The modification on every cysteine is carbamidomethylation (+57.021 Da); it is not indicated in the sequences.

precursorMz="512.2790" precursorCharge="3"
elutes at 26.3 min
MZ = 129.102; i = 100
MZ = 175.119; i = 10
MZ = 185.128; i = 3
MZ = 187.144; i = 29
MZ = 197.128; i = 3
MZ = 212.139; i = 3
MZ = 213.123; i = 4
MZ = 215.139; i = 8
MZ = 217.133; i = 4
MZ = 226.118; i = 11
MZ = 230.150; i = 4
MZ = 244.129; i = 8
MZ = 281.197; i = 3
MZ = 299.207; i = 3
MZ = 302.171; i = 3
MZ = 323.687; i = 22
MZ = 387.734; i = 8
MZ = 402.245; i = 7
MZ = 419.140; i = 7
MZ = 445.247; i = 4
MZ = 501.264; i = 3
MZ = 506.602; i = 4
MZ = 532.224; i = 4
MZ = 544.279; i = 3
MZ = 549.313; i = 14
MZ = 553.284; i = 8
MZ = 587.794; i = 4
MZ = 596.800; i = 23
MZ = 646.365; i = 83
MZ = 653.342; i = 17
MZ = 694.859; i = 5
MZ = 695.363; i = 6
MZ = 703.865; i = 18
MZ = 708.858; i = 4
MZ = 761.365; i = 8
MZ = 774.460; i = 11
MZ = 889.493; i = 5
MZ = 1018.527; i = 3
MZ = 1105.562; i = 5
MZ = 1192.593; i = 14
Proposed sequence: KTISSEDKPFNLR
Assignment confidence: 0.99
Intensity explained: 72%; Backbone bonds with an ion: 11 of 12; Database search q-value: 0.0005; Observed mass: 1533.815 Da
Ions assigned: 175.119: y1, 187.144: internal-TI-CO, 197.128: internal-TI-H2O, 212.139: b2-H2O, 213.123: b2-NH3, 215.139: internal-TI, 230.150: b2, 244.129: internal-DK, 302.171: internal-TIS, 323.687: y5++, 387.734: y6++, 402.245: y3, 419.140: internal-SSED, 445.247: y7++, 506.602: prec-NH3+++, 544.279: y9-H2O++, 549.313: y4, 553.284: y9++, 587.794: y10-H2O++, 596.800: y10++, 646.365: y5, 653.342: y11++, 694.859: y12-H2O++, 695.363: y12-H2O++ M+1, 703.865: y12++, 761.365: b7, 774.460: y6, 889.493: y7, 1018.527: y8, 1105.562: y9, 1192.593: y10

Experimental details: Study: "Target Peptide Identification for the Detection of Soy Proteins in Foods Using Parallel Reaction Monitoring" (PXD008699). Source species: Glycine max. Soy ingredients extracted in 50 mM Tris-HCl pH 8.6 with 6 M urea, 20 mM DTT, 1% PVPP; in-solution trypsin digestion, C18 spin column cleanup; LC-MS/MS top 10 data-dependent acquisition on Q Exactive Plus Orbitrap. The peptides result from digestion with trypsin. Fragmentation mode: HCD.